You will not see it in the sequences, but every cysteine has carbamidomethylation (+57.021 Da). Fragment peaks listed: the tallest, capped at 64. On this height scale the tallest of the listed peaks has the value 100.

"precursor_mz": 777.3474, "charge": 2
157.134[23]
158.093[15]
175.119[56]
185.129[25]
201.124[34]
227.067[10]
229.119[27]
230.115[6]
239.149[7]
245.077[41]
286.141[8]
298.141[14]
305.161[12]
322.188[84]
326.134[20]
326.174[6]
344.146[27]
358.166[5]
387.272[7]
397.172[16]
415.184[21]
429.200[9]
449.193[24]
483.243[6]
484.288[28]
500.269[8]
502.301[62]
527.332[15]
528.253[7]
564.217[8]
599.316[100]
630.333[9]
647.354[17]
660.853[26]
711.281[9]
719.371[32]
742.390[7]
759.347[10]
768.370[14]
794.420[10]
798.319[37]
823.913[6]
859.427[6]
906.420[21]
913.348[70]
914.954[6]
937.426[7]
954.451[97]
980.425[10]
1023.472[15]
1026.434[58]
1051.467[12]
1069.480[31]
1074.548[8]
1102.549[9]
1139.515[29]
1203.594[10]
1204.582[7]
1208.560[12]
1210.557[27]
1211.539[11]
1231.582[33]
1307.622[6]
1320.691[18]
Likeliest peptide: EDVALIDSFDCGGR
How sure: confident
Theoretical neutral mass: 1552.6828 Da
Intensity explained: 34%
Cleavages seen: 10 of 13
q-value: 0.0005
Measured neutral mass: 1552.680 Da
Peak labels: y1-NH3 (158.093), y1 (175.119), b2-H2O (227.067), b2 (245.077), int. DVA (286.141), b3-H2O (326.134), b3 (344.146), b4-H2O (397.172), b4 (415.184), y4 (449.193), y5 (564.217), y6 (711.281), y7 (798.319), y8 (913.348), y9 (1026.434), y10 (1139.515), y11 (1210.557)
Likely interfering peptide: DIVRDCFPVEFR [z=2] - b2 (229.119), y2 (322.188), b4 (484.288), b5 (599.316), y5 (647.354), b6 (759.347), y6 (794.420), b7 (906.420), y7 (954.451), y8 (1069.480), b10 (1231.582)

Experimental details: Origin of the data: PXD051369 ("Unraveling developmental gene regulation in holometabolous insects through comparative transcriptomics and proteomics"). Material from Bombyx mori was analysed. Cryo-milled whole animals lysed in LDS/DTT, short NuPAGE gel run, in-gel trypsin digestion, C18 StageTips; 50 cm C18 nanoLC, Orbitrap Exploris 480, positive mode, top-20 DDA; MaxQuant LFQ. The sample: material: whole animal; time: egg, freshly laid (white); stage: egg. Proteolytic enzyme: trypsin. Acquired on Orbitrap Exploris 480 with HCD.